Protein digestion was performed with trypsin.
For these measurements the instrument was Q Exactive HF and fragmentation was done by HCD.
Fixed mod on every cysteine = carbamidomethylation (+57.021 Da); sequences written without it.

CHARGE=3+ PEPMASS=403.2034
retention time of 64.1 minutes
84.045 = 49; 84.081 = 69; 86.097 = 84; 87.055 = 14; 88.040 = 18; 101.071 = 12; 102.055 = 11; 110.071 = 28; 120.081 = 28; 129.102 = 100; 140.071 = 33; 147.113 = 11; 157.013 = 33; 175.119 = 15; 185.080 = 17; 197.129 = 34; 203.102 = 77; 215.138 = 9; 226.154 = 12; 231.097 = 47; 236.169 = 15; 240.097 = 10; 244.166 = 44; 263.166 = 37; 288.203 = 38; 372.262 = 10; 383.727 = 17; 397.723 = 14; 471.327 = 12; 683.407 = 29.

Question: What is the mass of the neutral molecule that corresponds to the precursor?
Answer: In daltons, 1206.588, from (m/z − 1.00728) × 3.

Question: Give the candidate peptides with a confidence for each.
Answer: TEIT[Phospho]PDVKPK
Confidence: 0.99

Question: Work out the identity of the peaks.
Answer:
84.045 → Imm-E-H2O
84.081 → Imm-K-NH3
86.097 → Imm-L/I
88.040 → Imm-D
102.055 → Imm-E
129.102 → y1-H2O
147.113 → y1
203.102 → a2
226.154 → y2-H2O
231.097 → b2
236.169 → y4++
244.166 → y2
372.262 → y3
383.727 → y7-H3PO4++
471.327 → y4
683.407 → y6

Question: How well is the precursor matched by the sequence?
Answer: theoretical_mz=403.2038; error=-1.1 ppm.